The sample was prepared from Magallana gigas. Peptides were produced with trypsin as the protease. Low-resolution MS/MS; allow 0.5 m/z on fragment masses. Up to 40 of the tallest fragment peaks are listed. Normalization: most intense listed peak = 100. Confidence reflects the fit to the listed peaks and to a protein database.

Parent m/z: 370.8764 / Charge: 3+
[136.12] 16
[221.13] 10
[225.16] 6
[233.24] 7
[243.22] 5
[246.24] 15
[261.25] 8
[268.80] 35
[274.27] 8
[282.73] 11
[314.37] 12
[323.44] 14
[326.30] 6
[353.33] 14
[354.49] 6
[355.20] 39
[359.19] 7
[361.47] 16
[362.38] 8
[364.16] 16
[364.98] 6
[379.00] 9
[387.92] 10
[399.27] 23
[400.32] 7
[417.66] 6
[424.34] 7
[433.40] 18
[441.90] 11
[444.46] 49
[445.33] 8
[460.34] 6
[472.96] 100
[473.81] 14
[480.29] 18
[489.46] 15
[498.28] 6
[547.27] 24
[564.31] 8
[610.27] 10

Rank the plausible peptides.
DLHVVSVDVK
P(correct): 0.99

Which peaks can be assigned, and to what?
547.27 is y5 | 361.47 is y3 | 246.24 is y2 | 282.73 is b5(2+) | 441.90 is y8(2+) | 564.31 is b5 | 274.27 is y5(2+) | 233.24 is b4(2+) | 424.34 is b8-H2O(2+) | 498.28 is y9(2+) | 460.34 is y4 | 326.30 is b6(2+)

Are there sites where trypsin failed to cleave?
None present.